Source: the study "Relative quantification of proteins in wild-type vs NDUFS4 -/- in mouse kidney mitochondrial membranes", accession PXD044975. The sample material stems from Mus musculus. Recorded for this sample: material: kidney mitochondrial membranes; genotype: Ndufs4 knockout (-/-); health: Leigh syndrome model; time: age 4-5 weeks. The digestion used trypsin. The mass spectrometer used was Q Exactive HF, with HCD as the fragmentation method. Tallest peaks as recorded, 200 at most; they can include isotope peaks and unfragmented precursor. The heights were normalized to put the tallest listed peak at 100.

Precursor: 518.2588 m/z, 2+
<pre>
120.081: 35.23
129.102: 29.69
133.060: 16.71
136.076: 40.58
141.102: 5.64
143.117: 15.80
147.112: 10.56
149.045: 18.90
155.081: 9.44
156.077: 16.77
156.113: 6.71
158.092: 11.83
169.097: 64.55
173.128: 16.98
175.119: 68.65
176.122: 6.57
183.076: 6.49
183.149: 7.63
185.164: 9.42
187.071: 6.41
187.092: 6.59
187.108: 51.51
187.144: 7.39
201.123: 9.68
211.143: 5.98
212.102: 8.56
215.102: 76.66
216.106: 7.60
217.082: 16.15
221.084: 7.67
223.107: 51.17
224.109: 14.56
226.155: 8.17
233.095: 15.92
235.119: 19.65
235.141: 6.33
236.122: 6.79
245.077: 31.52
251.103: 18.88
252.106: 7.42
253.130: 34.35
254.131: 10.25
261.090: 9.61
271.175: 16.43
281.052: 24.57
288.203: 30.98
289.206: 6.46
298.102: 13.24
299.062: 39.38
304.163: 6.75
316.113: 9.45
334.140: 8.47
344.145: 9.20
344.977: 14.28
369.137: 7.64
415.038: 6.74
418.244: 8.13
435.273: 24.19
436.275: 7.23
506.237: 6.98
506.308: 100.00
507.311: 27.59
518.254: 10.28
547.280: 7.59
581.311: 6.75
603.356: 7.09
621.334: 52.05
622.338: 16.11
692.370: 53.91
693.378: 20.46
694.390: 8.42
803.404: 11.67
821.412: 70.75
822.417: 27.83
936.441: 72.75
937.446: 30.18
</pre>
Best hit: VDEADAFLR (high)
Mods: none | Monoisotopic mass: 1034.5033 Da | Protein match: ATPase family AAA domain-containing protein 3A (Atad3a, Q925I1) | Location: 409-417
Assignments:
175.119: y1
288.203: y2
435.273: y3
506.308: y4
621.334: y5
692.370: y6
821.412: y7
936.441: y8
215.102: b2
344.145: b3
158.092: y1-NH3
271.175: y2-NH3
418.244: y3-NH3
803.404: y7-H2O
187.108: a2
187.071: int AD
217.082: int DE-CO
245.077: int DE
298.102: int DEA-H2O
316.113: int DEA
334.140: int DAF
120.081: F immonium
176.122: y1 iso1
216.106: b2 iso1
289.206: y2 iso1
436.275: y3 iso1
507.311: y4 iso1
622.338: y5 iso1
693.378: y6 iso1
822.417: y7 iso1
937.446: y8 iso1